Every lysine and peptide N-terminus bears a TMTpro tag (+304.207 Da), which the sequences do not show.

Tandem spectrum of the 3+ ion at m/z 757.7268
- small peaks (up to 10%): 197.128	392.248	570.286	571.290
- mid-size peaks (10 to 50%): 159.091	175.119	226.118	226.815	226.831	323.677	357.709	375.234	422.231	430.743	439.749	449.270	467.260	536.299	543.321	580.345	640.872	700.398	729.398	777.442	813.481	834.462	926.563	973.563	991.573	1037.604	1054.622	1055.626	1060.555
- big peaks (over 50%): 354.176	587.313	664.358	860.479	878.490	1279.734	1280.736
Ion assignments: 175.119 -> y1 +R | 1060.555 -> y9 | 543.321 -> b2 +TH | 729.398 -> b3 +W | 159.091 -> W immonium
Top hit: THWPEANAPGWFVALDR
Conf.: fairly high, 90%
PTMs: only the fixed ones
Elemental formula: C100[13C]7H152N26[15N]2O27
Intensity explained: 7%
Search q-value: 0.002
Protein: Hemolysin-type calcium binding protein / bacteriocin (frpC, Q6ML14)
Residues whose order the peaks leave open: T1-H2, P4-A8, P9-D16
Likely also present: SGSQLTIPQQLILPDTVR, 3+, precursor 757.44. Ions: 375.234 -> y3 | 449.270 -> b2 | 536.299 -> b3 | 587.313 -> y5 | 664.358 -> b4 | 700.398 -> y6 | 777.442 -> b5 | 813.481 -> y7 | 878.490 -> b6 | 926.563 -> y8 | 991.573 -> b7 | 1054.622 -> y9 | 1279.734 -> y11

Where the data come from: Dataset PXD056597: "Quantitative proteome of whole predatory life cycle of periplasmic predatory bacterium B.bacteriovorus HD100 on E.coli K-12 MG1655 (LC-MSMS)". Sample: Bdellovibrio bacteriovorus HD100. Sample conditions: strain: HD100 and K-12 MG1655; material: cell pellet; genotype: wild type; medium: Ca/HEPES buffer. Protease used: trypsin. Which instrument? Orbitrap Fusion Lumos.